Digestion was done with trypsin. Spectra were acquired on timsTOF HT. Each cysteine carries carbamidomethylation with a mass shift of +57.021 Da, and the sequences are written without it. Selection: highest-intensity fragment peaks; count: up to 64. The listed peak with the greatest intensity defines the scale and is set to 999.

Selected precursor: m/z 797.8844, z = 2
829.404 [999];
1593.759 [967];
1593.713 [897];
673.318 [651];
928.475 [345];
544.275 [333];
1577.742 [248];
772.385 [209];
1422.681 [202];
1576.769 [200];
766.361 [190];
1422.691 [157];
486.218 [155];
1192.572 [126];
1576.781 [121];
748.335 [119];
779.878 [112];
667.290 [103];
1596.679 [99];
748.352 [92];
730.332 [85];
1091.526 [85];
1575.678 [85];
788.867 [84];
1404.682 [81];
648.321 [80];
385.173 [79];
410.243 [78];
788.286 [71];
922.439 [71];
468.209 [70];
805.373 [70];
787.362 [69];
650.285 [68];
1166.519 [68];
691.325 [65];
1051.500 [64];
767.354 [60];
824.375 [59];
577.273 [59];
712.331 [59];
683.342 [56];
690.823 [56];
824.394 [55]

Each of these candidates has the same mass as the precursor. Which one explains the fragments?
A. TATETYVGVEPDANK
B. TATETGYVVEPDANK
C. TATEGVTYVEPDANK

Pick A, TATETYVGVEPDANK.

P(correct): 99%
Fragment assignments: 829.404 [y8]; 673.318 [y6]; 928.475 [y9]; 544.275 [y5]; 772.385 [y7]; 1422.681 [y13]; 766.361 [b7]; 486.218 [b5-H2O]; 1192.572 [y11]; 667.290 [b6]; 748.352 [b7-H2O]; 1091.526 [y10]; 788.867 [parent-H2O++]; 1404.682 [y13-H2O]; 385.173 [b4-H2O]; 922.439 [b9]; 805.373 [b8-H2O]; 1051.500 [b10]